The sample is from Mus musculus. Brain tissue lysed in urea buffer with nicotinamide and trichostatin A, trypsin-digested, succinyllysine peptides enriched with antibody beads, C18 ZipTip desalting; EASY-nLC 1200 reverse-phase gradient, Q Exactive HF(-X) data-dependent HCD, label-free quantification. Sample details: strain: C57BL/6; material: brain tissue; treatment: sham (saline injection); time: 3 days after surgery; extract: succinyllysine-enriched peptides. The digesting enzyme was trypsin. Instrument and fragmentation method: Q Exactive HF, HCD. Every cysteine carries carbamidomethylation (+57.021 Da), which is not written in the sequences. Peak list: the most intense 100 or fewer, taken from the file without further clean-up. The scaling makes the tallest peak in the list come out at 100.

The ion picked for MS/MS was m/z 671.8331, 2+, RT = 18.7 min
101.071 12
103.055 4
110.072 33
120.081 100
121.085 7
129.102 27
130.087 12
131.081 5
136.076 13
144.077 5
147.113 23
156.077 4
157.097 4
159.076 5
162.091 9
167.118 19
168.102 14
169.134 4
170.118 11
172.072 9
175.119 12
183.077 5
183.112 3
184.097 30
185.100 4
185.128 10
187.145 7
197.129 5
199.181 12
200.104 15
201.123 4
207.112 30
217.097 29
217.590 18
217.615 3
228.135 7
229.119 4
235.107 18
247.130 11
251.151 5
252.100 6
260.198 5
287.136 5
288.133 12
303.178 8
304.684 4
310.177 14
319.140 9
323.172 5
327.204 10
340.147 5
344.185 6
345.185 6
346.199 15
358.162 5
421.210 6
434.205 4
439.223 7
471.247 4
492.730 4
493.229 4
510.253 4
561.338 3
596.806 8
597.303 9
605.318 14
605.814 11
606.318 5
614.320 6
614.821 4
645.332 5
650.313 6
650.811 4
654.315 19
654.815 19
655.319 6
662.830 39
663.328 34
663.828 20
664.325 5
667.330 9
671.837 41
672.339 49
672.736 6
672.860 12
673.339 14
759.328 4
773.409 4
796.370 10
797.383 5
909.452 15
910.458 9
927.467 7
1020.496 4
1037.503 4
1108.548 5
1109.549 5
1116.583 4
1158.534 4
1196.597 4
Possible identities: {"FSAQLEK[Succinyl]EYK": "99%"}
Elemental formula: C61H91N13O21
Calculated mass: 1341.6452 Da
Intensity explained: 43%
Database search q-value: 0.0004
From protein: Glycogen phosphorylase, brain form (Pygb, Q8CI94)
Protein positions: 546-555
Taxon: Mus musculus
Measured neutral mass: 1341.652 Da
Stretches of unproven order: F1-S2
Peak assignments: y1 +K (147.113); y2 +Y (310.177); y3 +E (439.223); y4 +K[Succinyl] (667.330); y5 +E (796.370); y6 +L (909.452); y7 +Q (1037.503); y8 +A (1108.548); b2 +FS (235.107); b4 +AQ (434.205); y1-H2O (129.102); y1-NH3 (130.087); y3-H2O (421.210); y4-NH3 (650.313); y7-NH3 (1020.496); y7-H2O²⁺ (510.253); b2-H2O (217.097); b3-H2O (288.133); a2 (207.112); parent-H2O²⁺ (662.830); SAQ internal (287.136); LEK[Succinyl] internal (471.247); imm. Q (101.071); imm. F (120.081); imm. Y (136.076); imm. F isotope (121.085); parent-H2O²⁺ isotope (663.328); parent-H2O²⁺ 2nd isotope (663.828); parent-H2O²⁺ 3rd isotope (664.325); y6 isotope (910.458); y8 isotope (1109.549)